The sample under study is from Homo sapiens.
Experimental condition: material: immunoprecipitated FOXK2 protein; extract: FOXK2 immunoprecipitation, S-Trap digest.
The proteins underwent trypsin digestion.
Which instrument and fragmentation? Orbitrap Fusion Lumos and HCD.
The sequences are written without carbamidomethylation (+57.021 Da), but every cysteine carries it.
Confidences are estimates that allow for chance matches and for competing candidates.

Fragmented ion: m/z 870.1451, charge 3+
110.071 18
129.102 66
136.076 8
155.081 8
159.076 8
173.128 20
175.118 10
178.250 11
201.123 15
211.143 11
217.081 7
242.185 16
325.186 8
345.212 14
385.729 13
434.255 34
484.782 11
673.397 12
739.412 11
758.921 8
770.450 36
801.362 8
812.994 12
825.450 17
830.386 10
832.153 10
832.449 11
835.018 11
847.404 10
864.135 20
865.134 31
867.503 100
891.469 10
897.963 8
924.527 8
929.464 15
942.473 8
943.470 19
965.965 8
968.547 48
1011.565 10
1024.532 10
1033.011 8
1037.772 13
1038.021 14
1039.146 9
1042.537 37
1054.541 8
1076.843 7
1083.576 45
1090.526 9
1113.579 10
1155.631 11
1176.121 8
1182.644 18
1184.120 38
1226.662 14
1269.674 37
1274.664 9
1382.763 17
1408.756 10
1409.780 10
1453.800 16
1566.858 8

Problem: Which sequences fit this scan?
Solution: IKTEDGEGIVIALSVDTPPAAVREK, 0.99

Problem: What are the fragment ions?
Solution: y1-H2O+ 129.102, internal LS-CO 173.128, internal LS 201.123, internal DT 217.081, b2+ 242.185, y7++ 385.729, y8++ 434.255, y9++ 484.782, y6+ 673.397, y7+ 770.450, b8+ 830.386, y24+++ 832.449, p-H2O+++ 864.135, y8+ 867.503, b9+ 943.470, y9+ 968.547, y20++ 1011.565, b10-H2O+ 1024.532, b10+ 1042.537, y10+ 1083.576, b11+ 1155.631, y11+ 1182.644, y23++ 1184.120, b12+ 1226.662, y12+ 1269.674, y13+ 1382.763, b14-H2O+ 1408.756, y14+ 1453.800